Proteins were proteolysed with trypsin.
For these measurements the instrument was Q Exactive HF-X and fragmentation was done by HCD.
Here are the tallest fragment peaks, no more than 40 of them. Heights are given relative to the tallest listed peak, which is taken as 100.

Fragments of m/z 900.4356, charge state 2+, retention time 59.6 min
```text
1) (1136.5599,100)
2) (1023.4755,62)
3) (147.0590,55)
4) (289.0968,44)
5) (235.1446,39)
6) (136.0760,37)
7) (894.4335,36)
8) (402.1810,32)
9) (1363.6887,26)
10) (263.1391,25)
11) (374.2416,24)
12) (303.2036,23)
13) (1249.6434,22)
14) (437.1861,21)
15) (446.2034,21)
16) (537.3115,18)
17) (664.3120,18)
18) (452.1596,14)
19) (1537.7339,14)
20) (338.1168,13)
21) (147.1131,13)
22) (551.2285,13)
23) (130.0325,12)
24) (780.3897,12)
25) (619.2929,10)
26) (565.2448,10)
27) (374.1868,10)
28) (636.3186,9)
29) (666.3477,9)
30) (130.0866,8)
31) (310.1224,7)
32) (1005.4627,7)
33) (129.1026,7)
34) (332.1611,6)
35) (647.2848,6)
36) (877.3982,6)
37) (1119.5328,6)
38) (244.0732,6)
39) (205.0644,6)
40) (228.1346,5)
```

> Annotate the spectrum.
147.1131 (y1+), 303.2036 (y3+), 374.2416 (y4+), 666.3477 (y6+), 780.3897 (y7+), 894.4335 (y8+), 1023.4755 (y9+), 1136.5599 (y10+), 1249.6434 (y11+), 1363.6887 (y12+), 1537.7339 (y13+), 263.1391 (b2+), 437.1861 (b3+), 551.2285 (b4+), 664.3120 (b5+), 129.1026 (y1-H2O+), 130.0866 (y1-NH3+), 877.3982 (y8-NH3+), 1005.4627 (y9-H2O+), 1119.5328 (y10-NH3+), 647.2848 (b5-NH3+), 235.1446 (a2+), 636.3186 (a5+), 228.1346 (internal NI), 289.0968 (internal C[Propionamide]N), 310.1224 (internal YC[Propionamide]-CO), 338.1168 (internal YC[Propionamide]), 402.1810 (internal C[Propionamide]NI), 452.1596 (internal YC[Propionamide]N), 565.2448 (internal YC[Propionamide]NI), 136.0760 (Imm-Y)

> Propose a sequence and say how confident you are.
VYC[Propionamide]NILENNEYAGVK [probable]

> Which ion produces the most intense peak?
The identity of the m/z 1136.5599 peak is y10+: the last 10 residues (LENNEYAGVK), charge 1+.

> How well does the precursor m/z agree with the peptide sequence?
The calculated value is m/z 900.4353, and the resulting error is +0.4 ppm.

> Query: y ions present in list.
y1, y3, y4, y6, y7, y8, y9, y10, y11, y12 and y13.

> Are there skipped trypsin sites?
No site was missed.